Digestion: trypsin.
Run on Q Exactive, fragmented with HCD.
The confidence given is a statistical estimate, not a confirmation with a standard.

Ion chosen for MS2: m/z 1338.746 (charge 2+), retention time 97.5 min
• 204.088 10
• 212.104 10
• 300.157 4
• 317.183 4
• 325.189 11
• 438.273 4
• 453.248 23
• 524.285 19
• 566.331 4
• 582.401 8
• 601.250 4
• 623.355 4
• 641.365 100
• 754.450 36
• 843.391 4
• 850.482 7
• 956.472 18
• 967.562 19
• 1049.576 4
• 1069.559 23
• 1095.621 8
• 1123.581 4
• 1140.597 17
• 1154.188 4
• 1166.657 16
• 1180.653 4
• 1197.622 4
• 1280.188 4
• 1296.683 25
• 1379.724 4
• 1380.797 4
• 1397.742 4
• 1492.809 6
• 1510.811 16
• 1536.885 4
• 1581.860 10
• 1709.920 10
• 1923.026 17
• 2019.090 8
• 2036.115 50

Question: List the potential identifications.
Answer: NDEELNKLLGGITIAQGGVLPNIQAV
P(correct): 0.99

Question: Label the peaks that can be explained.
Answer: 317.183 is y3 | 641.365 is y6 | 754.450 is y7 | 967.562 is y10 | 1095.621 is y11 | 1166.657 is y12 | 1380.797 is y14 | 601.250 is b5 | 843.391 is b7 | 956.472 is b8 | 1069.559 is b9 | 1296.683 is b12 | 1397.742 is b13 | 1510.811 is b14 | 1581.860 is b15 | 1709.920 is b16 | 1923.026 is b19 | 2036.115 is b20 | 1180.653 is b23²⁺ | 1280.188 is b25²⁺ | 300.157 is y3-NH3 | 1379.724 is b13-H2O | 1492.809 is b14-H2O | 2019.090 is b20-NH3 | 212.104 is int. PN | 325.189 is int. LPN | 438.273 is int. LPNI | 453.248 is int. PNIQ | 524.285 is int. PNIQA

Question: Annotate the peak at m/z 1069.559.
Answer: Ion b9 is the peak at m/z 1069.559: the first 9 residues (NDEELNKLL), charge 1+.

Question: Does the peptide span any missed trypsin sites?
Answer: After K7; 1 in total.

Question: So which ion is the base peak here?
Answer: The peak at m/z 641.365 is y6: the last 6 residues (PNIQAV), charge 1+.

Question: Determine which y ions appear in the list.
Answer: y3, y6, y7, y10, y11, y12 and y14.